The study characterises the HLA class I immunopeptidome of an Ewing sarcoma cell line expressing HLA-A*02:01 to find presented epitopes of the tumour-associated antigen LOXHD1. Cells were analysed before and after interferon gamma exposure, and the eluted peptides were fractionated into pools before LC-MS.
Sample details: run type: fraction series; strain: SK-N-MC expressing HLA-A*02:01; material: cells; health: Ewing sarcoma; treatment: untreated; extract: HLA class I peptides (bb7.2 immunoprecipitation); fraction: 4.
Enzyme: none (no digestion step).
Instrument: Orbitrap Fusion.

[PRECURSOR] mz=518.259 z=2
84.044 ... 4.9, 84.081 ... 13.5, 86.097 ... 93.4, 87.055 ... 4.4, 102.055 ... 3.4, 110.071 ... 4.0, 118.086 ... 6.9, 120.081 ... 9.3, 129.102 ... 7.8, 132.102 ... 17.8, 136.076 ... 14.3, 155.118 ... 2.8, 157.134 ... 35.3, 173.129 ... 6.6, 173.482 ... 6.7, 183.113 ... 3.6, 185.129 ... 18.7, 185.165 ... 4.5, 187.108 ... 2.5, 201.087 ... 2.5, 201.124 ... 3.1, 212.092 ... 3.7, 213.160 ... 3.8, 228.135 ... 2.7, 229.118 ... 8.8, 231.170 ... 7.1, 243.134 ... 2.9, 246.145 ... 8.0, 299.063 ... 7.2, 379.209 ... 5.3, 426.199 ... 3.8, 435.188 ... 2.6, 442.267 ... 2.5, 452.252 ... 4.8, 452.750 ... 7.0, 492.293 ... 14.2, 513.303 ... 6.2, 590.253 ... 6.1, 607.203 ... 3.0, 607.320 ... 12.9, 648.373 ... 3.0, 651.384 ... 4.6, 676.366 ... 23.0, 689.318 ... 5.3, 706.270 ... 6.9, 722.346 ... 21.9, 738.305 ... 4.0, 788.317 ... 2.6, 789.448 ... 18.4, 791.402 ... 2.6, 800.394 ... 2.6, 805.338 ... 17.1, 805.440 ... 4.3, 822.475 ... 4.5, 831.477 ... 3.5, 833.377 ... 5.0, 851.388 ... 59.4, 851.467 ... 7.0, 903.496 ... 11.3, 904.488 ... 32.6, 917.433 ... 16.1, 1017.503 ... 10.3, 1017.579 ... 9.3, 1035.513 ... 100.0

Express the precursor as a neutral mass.
1034.503 Da. Working: subtract the proton mass 1.00728 from the m/z, then multiply by 2.

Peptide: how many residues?
9 residues in total.

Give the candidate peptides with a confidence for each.
ALEDDGFRL 99%

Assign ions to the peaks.
imm E-H2O	84.044
imm L/I	86.097
imm E	102.055
imm F	120.081
y1	132.102
a2	157.134
b2	185.129
y7(2+)	426.199
y4	492.293
y5	607.320
y6	722.346
y7-H2O	833.377
y7	851.388
precursor	1035.513
Probably mixed in: ALAEYSRLL, charge 2, m/z 518.30; its peaks: y5 651.384, b7 791.402, y7 851.467, b8 904.488